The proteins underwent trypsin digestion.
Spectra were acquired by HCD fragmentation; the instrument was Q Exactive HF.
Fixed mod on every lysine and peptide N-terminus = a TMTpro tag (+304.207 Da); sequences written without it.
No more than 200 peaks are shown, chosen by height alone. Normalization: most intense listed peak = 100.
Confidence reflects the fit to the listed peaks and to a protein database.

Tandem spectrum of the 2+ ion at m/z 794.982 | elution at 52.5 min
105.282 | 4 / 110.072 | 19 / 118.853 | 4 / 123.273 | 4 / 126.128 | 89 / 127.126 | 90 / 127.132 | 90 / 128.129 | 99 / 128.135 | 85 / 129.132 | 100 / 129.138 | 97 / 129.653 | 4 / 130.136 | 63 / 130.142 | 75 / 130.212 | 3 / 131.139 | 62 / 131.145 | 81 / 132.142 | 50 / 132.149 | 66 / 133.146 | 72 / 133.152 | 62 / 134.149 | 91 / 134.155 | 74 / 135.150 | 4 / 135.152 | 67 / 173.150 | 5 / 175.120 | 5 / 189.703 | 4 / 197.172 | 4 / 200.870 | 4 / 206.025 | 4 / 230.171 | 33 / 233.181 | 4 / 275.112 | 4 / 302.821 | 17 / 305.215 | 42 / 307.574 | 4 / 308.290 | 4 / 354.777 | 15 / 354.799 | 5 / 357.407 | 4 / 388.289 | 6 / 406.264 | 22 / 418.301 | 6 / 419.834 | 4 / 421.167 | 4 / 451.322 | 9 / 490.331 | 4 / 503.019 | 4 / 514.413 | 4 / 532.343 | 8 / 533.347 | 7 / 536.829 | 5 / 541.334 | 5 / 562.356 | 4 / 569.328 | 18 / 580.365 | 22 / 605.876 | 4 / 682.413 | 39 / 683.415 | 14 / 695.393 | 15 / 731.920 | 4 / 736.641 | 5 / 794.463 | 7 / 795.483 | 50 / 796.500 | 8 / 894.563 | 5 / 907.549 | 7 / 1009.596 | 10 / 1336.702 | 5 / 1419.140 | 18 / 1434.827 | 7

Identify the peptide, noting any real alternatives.
TYLLVDEK, probability 0.99

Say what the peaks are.
129.132: reporter ion
128.129: reporter ion
129.138: reporter ion
134.149: reporter ion
127.132: reporter ion
127.126: reporter ion
126.128: reporter ion
128.135: reporter ion
131.145: reporter ion
130.142: reporter ion
134.155: reporter ion
133.146: reporter ion
135.152: reporter ion
132.149: reporter ion
130.136: reporter ion
131.139: reporter ion
133.152: reporter ion
132.142: reporter ion
305.215: cleaved tag
682.413: b3
580.365: y2
406.264: b1
569.328: b2
695.393: y3
683.415: b3 13C
1009.596: b6
451.322: y1
907.549: y5
541.334: a2
894.563: b5
562.356: y2-H2O
135.150: reporter ion

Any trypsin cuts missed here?
No site was missed.

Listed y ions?
y1, y2, y3 and y5.

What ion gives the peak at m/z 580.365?
m/z 580.365: y2, the last 2 residues (EK), charge 1+.